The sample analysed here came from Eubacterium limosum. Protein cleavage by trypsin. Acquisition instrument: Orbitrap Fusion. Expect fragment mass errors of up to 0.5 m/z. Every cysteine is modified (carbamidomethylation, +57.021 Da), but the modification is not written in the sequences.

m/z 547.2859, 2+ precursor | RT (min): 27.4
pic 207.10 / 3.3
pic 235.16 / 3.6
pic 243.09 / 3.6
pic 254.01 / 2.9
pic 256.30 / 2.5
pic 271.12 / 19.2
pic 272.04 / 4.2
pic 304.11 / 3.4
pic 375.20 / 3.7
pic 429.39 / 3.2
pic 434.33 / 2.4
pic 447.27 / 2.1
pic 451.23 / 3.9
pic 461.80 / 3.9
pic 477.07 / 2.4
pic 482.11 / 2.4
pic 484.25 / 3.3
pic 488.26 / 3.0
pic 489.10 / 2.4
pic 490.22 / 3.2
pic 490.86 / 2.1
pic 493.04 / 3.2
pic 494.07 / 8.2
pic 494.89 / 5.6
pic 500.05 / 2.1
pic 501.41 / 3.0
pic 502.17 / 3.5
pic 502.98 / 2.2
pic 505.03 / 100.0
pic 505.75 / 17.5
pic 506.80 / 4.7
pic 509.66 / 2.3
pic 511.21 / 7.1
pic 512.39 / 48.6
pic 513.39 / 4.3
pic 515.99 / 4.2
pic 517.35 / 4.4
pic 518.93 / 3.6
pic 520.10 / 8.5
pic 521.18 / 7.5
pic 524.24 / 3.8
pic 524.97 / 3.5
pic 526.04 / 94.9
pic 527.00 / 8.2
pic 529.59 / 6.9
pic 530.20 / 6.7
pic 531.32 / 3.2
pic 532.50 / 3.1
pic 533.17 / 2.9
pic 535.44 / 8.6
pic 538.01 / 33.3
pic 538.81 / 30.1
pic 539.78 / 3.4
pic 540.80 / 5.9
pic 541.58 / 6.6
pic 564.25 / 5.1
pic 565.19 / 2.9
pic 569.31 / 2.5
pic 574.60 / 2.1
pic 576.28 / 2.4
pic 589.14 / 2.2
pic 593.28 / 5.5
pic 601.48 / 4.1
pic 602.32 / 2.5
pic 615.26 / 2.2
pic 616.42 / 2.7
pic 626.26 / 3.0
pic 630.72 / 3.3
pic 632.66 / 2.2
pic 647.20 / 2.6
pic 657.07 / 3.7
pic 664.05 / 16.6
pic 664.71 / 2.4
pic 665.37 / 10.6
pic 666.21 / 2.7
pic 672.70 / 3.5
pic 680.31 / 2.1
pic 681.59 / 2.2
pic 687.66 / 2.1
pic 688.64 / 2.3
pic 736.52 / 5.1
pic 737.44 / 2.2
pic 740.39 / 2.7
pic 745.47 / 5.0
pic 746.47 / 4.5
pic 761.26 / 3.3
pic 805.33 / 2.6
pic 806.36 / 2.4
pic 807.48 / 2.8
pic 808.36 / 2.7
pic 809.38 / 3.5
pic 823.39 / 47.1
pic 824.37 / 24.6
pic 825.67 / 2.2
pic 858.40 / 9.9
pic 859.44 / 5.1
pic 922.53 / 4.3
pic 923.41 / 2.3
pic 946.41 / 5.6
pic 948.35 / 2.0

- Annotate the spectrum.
  y7 at 823.39, parent-H2O 2+ at 538.01, y7 13C at 824.37, b3 at 271.12, y5 at 665.37, b6 at 530.20, y4 at 564.25, y8 at 922.53, y3 at 451.23, a3 at 243.09, y2 at 304.11, b6 13C at 531.32, b7-NH3 at 626.26, b3-NH3 at 254.01, y5 13C at 666.21, y8 13C at 923.41

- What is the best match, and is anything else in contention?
  1. NGVSATIFER (high, 99%)

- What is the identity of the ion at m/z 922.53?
  m/z: 922.53 | Ion: y8 | Description: the last 8 residues (VSATIFER), charge 1+